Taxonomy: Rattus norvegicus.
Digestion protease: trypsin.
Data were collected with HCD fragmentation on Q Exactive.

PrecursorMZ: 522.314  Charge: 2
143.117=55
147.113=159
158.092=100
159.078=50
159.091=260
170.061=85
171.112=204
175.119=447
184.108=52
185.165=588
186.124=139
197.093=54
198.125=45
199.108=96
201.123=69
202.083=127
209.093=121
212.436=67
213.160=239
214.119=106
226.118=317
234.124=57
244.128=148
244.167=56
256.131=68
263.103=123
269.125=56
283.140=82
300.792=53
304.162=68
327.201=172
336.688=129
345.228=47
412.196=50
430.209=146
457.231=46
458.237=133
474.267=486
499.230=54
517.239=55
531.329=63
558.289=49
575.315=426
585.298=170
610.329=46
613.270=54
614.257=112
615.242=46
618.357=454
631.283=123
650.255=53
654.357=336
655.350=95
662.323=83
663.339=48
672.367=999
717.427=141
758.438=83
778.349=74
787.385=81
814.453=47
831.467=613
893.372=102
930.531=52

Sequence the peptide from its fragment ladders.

Since the precursor at m/z 522.314 has charge 2+, its neutral mass is 1042.613 Da.

The y ions, taken from the C-terminus, build up from water plus a proton (19.018):
y1 175.119: +156.101 = R
y3 345.228: +170.109 = possibly A + V, or G + L/I
y5 531.329: +186.101 = possibly S + V
y6 618.357: +87.028 = S
y7 717.427: +99.070 = V
y8 831.467: +114.040 = N
y9 930.531: +99.064 = V
Last y ion to whole peptide (MH+): 113.09 = L/I

b-ion ladder, read starting at the N-terminus, from a single proton (1.007):
b2 213.160: +212.153 = possibly L/I + V
b3 327.201: +114.041 = N

Combined: LVNVS[186.101 Da][170.109 Da]R. These steps give only the mass of each gap. Leu and Ile weigh the same, so both are written L.

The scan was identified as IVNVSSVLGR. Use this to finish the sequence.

186.101: SV, 186.100 by calculation
170.109: LG, 170.106 by calculation
Peptide mass: 1042.613 Da (calculated).

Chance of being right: 99%
Matched peaks: 158.09 = y1-NH3, 175.12 = y1, 185.17 = a2, 213.16 = b2, 327.20 = b3, 345.23 = y3, 531.33 = y5, 618.36 = y6, 717.43 = y7, 814.45 = y8-NH3, 831.47 = y8, 930.53 = y9
Likely interfering peptide: DKWSNFDPTGLER/3 at m/z 522.25, with 244.13 = b2, 304.16 = y2, 430.21 = b3, 474.27 = y4, 517.24 = b4, 575.32 = y5, 631.28 = b5, 672.37 = y6, 778.35 = b6